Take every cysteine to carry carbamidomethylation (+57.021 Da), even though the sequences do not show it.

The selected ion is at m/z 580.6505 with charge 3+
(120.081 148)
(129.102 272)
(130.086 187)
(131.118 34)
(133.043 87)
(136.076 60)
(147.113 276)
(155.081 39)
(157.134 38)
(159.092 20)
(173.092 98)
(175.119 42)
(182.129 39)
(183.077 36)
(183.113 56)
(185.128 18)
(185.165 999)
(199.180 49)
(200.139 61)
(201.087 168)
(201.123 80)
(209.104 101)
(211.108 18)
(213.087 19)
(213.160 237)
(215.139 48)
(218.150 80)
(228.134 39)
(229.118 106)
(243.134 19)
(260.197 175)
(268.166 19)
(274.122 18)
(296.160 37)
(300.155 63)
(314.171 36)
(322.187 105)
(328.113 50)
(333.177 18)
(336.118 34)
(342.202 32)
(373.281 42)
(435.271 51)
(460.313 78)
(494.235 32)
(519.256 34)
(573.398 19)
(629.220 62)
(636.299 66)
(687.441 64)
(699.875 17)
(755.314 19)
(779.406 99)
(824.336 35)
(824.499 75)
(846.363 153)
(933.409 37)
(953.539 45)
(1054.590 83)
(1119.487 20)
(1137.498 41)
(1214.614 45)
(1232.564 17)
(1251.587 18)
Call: LVEALCTEHNISLLK
Certainty: 99%
Modifications: only the fixed ones
Molecular formula: C76H130N20O24S
Intensity explained: 70%
Backbone bonds with an ion: 12 of 14
Order not fixed by the main ion series: L1-V2, A4-L5
Annotated peaks:
ion	m/z
y1-H2O	129.102
y1-NH3	130.086
Imm-C(cam)	133.043
y1	147.113
int AL-CO	157.134
int EA-CO	173.092
int EA-H2O	183.077
int IS-H2O	183.113
int AL	185.128
a2	185.165
int NI-CO	200.139
int EA	201.087
int IS	201.123
int VE-H2O	211.108
b2	213.160
int NI	228.134
int VE	229.118
y2	260.197
int LC	274.122
int EAL-H2O	296.160
int VEA	300.155
int EAL	314.171
b3	342.202
y3	373.281
y4	460.313
int EHNI	494.235
y5	573.398
y6	687.441
y12++	699.875
y7	824.499
y8	953.539
y9	1054.590
y10	1214.614

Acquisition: Peptides were produced with trypsin as the protease. These spectra were measured on Q Exactive.